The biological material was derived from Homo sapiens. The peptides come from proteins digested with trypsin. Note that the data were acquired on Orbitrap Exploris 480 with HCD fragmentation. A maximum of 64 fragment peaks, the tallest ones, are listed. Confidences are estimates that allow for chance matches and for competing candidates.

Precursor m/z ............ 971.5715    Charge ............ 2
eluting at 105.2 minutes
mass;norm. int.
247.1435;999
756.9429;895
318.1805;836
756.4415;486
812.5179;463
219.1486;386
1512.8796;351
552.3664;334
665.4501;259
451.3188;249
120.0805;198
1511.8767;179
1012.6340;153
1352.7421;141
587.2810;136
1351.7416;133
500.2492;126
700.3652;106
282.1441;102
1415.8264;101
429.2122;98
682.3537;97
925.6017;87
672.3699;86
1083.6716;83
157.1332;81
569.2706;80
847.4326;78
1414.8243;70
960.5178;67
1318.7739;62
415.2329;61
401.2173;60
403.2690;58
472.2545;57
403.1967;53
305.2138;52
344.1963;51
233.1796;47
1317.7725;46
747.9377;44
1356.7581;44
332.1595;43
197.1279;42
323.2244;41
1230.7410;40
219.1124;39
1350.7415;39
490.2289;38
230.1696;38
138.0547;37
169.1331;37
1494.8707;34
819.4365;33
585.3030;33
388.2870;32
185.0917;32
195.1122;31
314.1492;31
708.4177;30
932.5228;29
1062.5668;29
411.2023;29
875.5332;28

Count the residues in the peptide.
15 residues in total.

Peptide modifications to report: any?
Yes. The peptide carries the following: a TMTpro tag on K15.

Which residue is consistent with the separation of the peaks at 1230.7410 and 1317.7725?
The gap amounts to 87.0315; the matching residue is serine (S) at residue mass 87.0320.

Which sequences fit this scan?
  VFAIPPSFASIFLTK[TMTpro] | 0.99

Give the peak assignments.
[(120.0805, "immonium F"), (185.0917, "internal PS"), (195.1122, "internal PP"), (219.1124, "internal FA"), (219.1486, "a2"), (247.1435, "b2"), (282.1441, "internal PPS"), (305.2138, "cleaved tag"), (314.1492, "internal PSF-18"), (318.1805, "b3"), (332.1595, "internal PSF"), (403.1967, "internal PSFA"), (429.2122, "internal PPSF"), (451.3188, "y1"), (490.2289, "internal PSFAS"), (500.2492, "internal PPSFA"), (552.3664, "y2"), (587.2810, "internal PPSFAS"), (665.4501, "y3"), (756.4415, "y11(2+)"), (812.5179, "y4"), (925.6017, "y5"), (1012.6340, "y6"), (1083.6716, "y7"), (1230.7410, "y8"), (1317.7725, "y9"), (1318.7739, "y9+i"), (1414.8243, "y10"), (1415.8264, "y10+i"), (1511.8767, "y11")]

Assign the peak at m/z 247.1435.
The signal at m/z 247.1435 is annotated b2: the first 2 residues (VF), charge 1+.

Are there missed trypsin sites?
No.

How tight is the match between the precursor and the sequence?
Since the calculated m/z is 971.5723, the error works out to -0.8 ppm.

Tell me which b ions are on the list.
b2 and b3.